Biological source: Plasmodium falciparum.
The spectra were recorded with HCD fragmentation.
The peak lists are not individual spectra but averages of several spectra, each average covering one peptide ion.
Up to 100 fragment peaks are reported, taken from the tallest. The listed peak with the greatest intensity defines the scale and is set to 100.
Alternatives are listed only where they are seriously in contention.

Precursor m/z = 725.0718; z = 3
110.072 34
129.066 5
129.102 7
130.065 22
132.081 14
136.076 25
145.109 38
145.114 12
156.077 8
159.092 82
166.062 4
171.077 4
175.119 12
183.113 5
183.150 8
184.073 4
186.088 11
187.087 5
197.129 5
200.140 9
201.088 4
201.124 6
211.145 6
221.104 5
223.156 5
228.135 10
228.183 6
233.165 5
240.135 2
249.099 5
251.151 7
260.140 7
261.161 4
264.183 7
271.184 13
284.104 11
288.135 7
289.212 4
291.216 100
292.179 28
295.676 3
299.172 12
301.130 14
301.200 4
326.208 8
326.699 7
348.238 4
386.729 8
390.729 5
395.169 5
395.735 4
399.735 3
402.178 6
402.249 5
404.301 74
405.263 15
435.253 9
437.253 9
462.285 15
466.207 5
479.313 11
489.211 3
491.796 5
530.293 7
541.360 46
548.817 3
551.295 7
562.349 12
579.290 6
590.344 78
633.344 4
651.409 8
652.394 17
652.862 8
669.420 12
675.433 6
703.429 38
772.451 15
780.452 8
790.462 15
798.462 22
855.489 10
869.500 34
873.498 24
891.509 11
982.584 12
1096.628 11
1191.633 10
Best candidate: [+144.1021]-FIGQISTWNLAEQHLK[+144.1021]
Certainty: 99%
Backbone bonds with an ion: 15 of 15
Residues the ladder does not order: none
Fragment annotation: [(110.072, "immonium H"), (145.109, "whole tag"), (159.092, "immonium W"), (183.113, "IS-H2O internal"), (186.088, "GQ internal"), (200.140, "NL-CO internal"), (201.088, "AE internal"), (201.124, "IS internal"), (223.156, "HL-CO internal"), (228.135, "NL internal"), (251.151, "HL internal"), (260.140, "TW-CO internal"), (264.183, "a1+"), (271.184, "y3++"), (288.135, "TW internal"), (291.216, "y1+"), (292.179, "b1+"), (299.172, "IGQ internal"), (301.130, "WN internal"), (326.699, "y4-NH3++"), (390.729, "y5-H2O++"), (395.169, "EQH internal"), (399.735, "y5++"), (402.178, "TWN internal"), (404.301, "y2+"), (405.263, "b2+"), (435.253, "y6++"), (462.285, "b3+"), (466.207, "AEQH internal"), (489.211, "STWN internal"), (491.796, "y7++"), (541.360, "y3+"), (548.817, "y8++"), (562.349, "a4+"), (590.344, "b4+"), (633.344, "y9-NH3++"), (651.409, "y4-H2O+"), (652.394, "y4-NH3+"), (669.420, "y4+"), (675.433, "a5+"), (703.429, "b5+"), (772.451, "b6-H2O+"), (780.452, "y5-H2O+"), (790.462, "b6+"), (798.462, "y5+"), (869.500, "y6+"), (873.498, "b7-H2O+"), (891.509, "b7+"), (982.584, "y7+"), (1096.628, "y8+"), (1191.633, "b9+")]